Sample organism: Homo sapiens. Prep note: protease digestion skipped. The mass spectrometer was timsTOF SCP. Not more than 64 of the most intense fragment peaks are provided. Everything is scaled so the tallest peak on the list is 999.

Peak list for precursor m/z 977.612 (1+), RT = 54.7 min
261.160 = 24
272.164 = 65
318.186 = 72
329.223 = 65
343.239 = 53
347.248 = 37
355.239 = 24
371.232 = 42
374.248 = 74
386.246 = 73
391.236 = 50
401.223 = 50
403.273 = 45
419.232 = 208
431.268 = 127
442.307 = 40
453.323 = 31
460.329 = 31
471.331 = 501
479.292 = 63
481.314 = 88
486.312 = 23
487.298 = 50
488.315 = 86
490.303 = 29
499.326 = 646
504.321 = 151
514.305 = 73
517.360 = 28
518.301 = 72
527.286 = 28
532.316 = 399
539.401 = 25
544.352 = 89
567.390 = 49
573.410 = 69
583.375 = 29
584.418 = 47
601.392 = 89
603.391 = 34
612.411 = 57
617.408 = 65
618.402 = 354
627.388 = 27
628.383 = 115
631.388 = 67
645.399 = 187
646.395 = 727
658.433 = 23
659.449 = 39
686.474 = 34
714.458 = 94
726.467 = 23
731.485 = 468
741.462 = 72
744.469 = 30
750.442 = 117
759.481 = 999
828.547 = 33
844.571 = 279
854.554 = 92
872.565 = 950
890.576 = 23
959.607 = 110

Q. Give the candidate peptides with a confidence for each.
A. KVTGIFLLS (99%)

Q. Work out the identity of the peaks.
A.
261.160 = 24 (IF internal)
272.164 = 65 (TGI internal)
318.186 = 72 (GIF internal)
329.223 = 65 (b3)
343.239 = 53 (?)
347.248 = 37 (?)
355.239 = 24 (?)
371.232 = 42 (VTGI internal)
374.248 = 74 (IFL internal)
386.246 = 73 (b4)
391.236 = 50 (?)
401.223 = 50 (?)
403.273 = 45 (?)
419.232 = 208 (TGIF internal)
431.268 = 127 (GIFL internal)
442.307 = 40 (?)
453.323 = 31 (?)
460.329 = 31 (?)
471.331 = 501 (a5)
479.292 = 63 (y4)
481.314 = 88 (b5-H2O)
486.312 = 23 (?)
487.298 = 50 (?)
488.315 = 86 (?)
490.303 = 29 (?)
499.326 = 646 (b5)
504.321 = 151 (?)
514.305 = 73 (?)
517.360 = 28 (?)
518.301 = 72 (?)
527.286 = 28 (?)
532.316 = 399 (?)
539.401 = 25 (?)
544.352 = 89 (?)
567.390 = 49 (?)
573.410 = 69 (?)
583.375 = 29 (?)
584.418 = 47 (?)
601.392 = 89 (?)
603.391 = 34 (?)
612.411 = 57 (?)
617.408 = 65 (?)
618.402 = 354 (a6)
627.388 = 27 (?)
628.383 = 115 (b6-H2O)
631.388 = 67 (y6-H2O)
645.399 = 187 (?)
646.395 = 727 (b6)
658.433 = 23 (?)
659.449 = 39 (?)
686.474 = 34 (?)
714.458 = 94 (?)
726.467 = 23 (?)
731.485 = 468 (a7)
741.462 = 72 (b7-H2O)
744.469 = 30 (?)
750.442 = 117 (y7)
759.481 = 999 (b7)
828.547 = 33 (?)
844.571 = 279 (a8)
854.554 = 92 (b8-H2O)
872.565 = 950 (b8)
890.576 = 23 (?)
959.607 = 110 (parent-H2O)

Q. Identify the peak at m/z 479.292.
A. m/z 479.292 is identified as y4, representing the last 4 residues (FLLS), charge 1+.